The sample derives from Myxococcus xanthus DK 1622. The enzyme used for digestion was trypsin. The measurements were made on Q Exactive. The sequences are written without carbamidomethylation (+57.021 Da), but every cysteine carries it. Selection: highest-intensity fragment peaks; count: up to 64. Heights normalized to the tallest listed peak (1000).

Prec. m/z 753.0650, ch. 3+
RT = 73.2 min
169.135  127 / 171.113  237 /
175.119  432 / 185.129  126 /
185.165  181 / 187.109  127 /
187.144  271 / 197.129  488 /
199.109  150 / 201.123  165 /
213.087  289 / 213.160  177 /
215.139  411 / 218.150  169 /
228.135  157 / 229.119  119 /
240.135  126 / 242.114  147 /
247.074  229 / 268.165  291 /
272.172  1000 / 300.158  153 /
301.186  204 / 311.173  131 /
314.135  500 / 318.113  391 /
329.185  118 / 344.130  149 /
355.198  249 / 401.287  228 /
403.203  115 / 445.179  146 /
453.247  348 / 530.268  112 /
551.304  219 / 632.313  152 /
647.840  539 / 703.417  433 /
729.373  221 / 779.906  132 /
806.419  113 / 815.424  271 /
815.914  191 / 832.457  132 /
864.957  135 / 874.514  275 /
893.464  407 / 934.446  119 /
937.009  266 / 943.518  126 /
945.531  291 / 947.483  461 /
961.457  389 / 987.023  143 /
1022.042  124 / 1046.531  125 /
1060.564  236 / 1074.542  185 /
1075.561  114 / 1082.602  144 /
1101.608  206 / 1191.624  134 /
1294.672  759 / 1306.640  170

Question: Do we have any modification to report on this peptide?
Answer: None.

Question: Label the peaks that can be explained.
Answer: 175.12 -> y1+ +R, 401.29 -> y3+ +LI, 874.51 -> y8+, 945.53 -> y9+ +A, 1082.60 -> y10+ +H, 1294.67 -> y12+ +PD, 647.84 -> y12++, 729.37 -> y13++ +Y, 779.91 -> y14++ +T, 815.42 -> y15++ +A, 864.96 -> y16++ +V, 893.46 -> y17++ +G, 1022.04 -> y20++ +ASV, 215.14 -> b2+ +LT, 1060.56 -> b11+, 806.42 -> y15-H2O++, 197.13 -> b2-H2O+, 268.17 -> b3-H2O+, 355.20 -> b4-H2O+, 187.14 -> a2+, 228.14 -> int GVA, 300.16 -> int ALD, 329.19 -> int GVAT

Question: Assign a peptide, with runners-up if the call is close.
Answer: LTASVGVATYPDHASSALDLIR, probability 99%

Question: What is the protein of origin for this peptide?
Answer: diguanylate cyclase (MXAN_2643, Q1D911), residues 306 to 327.

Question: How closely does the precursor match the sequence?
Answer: The deviation from the calculated m/z of 753.0656 is -0.8 ppm.

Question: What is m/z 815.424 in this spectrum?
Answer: The annotation at m/z 815.424 is y15++, which stands for the last 15 residues (ATYPDHASSALDLIR), charge 2+.

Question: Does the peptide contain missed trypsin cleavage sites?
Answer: Missed sites: 0.